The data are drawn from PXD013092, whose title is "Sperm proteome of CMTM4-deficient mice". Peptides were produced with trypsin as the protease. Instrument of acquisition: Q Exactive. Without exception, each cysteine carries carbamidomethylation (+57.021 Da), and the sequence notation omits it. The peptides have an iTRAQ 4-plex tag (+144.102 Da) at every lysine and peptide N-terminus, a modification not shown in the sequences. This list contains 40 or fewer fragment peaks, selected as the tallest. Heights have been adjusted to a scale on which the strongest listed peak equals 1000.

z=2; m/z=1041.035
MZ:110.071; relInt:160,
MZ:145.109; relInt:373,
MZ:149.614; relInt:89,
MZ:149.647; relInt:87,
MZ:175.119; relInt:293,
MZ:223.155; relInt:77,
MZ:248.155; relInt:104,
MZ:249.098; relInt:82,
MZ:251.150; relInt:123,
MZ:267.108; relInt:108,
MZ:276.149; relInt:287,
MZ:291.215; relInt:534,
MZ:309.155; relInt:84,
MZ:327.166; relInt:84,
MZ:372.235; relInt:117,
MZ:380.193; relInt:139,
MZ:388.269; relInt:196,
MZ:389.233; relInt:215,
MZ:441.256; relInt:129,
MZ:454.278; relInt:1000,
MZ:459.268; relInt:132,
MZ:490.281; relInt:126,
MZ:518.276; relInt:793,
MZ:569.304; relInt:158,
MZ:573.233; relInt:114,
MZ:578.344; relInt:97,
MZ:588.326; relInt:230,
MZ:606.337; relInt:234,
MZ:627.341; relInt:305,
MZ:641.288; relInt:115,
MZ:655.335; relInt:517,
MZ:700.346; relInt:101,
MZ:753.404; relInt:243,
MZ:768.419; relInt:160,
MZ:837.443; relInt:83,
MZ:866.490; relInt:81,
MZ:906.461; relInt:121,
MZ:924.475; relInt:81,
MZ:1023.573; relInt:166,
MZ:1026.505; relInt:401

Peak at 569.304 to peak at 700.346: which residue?
The residue matching the gap of 131.042 is methionine (M), residue mass 131.040.

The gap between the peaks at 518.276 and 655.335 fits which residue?
A residue mass of 137.059, that of histidine (H), matches the observed gap of 137.059.

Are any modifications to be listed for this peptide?
No modifications to list.

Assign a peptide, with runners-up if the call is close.
MLEHLSSLPTQMDYK
Estimated confidence: almost certain

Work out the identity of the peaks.
110.071,immonium H
145.109,intact tag
223.155,HL-CO internal
248.155,a1
249.098,EH-H2O internal
251.150,HL internal
267.108,EH internal
276.149,b1
291.215,y1
309.155,PTQ-H2O internal
327.166,PTQ internal
380.193,LEH internal
389.233,b2
454.278,y2
490.281,a3
518.276,b3
569.304,y3
573.233,PTQMD internal
627.341,b10 2+
655.335,b4
700.346,y4
768.419,b5
837.443,b6-H2O
924.475,b7-H2O
1026.505,y7

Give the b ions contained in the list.
b1, b2, b3, b4, b5 and b10.

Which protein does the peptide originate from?
Signal peptidase complex subunit 1 (Spcs1, Q9D958), residues 60 to 74.

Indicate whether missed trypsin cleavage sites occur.
None.